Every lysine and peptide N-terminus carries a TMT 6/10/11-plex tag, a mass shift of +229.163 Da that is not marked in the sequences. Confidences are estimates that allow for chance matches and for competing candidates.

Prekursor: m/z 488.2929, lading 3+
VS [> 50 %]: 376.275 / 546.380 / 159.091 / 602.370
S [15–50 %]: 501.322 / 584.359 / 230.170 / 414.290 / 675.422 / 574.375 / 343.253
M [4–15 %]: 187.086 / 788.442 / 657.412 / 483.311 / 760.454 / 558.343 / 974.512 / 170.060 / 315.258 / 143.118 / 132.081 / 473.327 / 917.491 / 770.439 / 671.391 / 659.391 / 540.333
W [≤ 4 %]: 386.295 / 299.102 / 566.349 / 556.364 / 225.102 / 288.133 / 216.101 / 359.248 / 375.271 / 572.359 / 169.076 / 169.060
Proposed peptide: LASTWEGIK, 0.99
Calculated mass: 1461.8597 Da | Explained intensity: 88% | Bonds covered: 8 of 8 | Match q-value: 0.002 | Source protein: Probable transaldolase (Taldo, Q9W1G0) | Species: Drosophila melanogaster | Order not fixed by the main ion series: none
Ion assignments:
ion	m/z
y1	376.275
y3	546.380
W immonium	159.091
b4	602.370
b3	501.322
b4-H2O	584.359
tag ion	230.170
b2	414.290
y4	675.422
a4	574.375
b1	343.253
b5	788.442
y4-H2O	657.412
b3-H2O	483.311
a5	760.454
b7	974.512
a1	315.258
a3	473.327
b6	917.491
b5-H2O	770.439
a2	386.295
int. TW	288.133
y1-NH3	359.248

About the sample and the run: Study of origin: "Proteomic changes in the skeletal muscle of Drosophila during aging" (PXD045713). The specimen is from Drosophila melanogaster. Experimental condition: run type: fraction series; strain: w1118; material: thorax (skeletal muscle), male; mixed conditions: age 1 week and 8 weeks; fraction: 3. Protease for the digest: trypsin. Acquired on Orbitrap Fusion with HCD.